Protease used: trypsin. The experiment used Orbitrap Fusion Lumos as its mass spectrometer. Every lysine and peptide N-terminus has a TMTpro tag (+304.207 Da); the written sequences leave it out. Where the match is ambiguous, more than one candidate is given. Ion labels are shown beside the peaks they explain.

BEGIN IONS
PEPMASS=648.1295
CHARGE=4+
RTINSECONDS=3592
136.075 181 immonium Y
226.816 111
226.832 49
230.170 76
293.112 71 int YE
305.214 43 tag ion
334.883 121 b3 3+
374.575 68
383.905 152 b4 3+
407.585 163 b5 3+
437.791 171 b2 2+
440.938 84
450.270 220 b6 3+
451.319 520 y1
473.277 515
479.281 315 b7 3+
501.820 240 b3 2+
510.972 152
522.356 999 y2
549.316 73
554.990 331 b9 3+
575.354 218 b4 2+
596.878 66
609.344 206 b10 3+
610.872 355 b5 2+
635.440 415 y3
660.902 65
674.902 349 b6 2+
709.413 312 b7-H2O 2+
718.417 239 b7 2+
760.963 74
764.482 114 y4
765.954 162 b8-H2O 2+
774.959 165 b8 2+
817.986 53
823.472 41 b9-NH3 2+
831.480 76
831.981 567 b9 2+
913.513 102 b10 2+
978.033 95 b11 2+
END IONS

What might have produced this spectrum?
KHQFAQSLNYEIAK
Est. probability: 0.99

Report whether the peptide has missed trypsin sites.
1; cleavage was missed after K1.

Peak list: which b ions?
b2, b3, b4, b5, b6, b7, b8, b9, b10 and b11.

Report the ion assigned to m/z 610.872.
The annotation at m/z 610.872 is b5 2+, which stands for the first 5 residues (KHQFA), charge 2+.